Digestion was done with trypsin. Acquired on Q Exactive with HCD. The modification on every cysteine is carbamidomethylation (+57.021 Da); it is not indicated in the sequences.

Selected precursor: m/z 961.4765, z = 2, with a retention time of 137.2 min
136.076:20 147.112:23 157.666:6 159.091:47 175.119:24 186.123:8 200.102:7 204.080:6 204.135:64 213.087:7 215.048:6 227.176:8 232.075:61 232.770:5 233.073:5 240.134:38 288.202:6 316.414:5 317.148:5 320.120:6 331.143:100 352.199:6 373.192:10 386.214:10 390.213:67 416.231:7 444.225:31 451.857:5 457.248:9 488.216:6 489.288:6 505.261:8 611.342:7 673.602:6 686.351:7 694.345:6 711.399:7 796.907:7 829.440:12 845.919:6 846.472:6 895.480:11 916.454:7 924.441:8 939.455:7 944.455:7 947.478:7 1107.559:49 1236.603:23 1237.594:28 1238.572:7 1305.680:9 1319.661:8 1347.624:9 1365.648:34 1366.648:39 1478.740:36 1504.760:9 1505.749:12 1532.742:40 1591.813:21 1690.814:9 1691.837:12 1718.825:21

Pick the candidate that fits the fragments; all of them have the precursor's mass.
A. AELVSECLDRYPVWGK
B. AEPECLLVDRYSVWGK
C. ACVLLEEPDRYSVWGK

C, peptide ACVLLEEPDRYSVWGK. Matched b and y ions by option: 6 for A, 7 for B and 16 for C.

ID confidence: firm, 99%
What each peak is: {"147.112": "y1 +K", "204.135": "y2 +G", "390.213": "y3 +W", "489.288": "y4 +V", "895.480": "y7 +RYS", "1107.559": "y9 +PD", "1236.603": "y10 +E", "1365.648": "y11 +E", "1478.740": "y12 +L", "1591.813": "y13 +L", "232.075": "b2 +AC", "331.143": "b3 +V", "444.225": "b4 +L", "686.351": "b6 +LE", "1532.742": "b13", "1718.825": "b14 +W", "186.123": "y2-H2O", "373.192": "y3-NH3", "1347.624": "y11-H2O", "204.080": "a2", "416.231": "a4", "213.087": "internal PD", "227.176": "internal LL", "136.076": "Y immonium", "159.091": "W immonium", "1366.648": "y11 M+1"}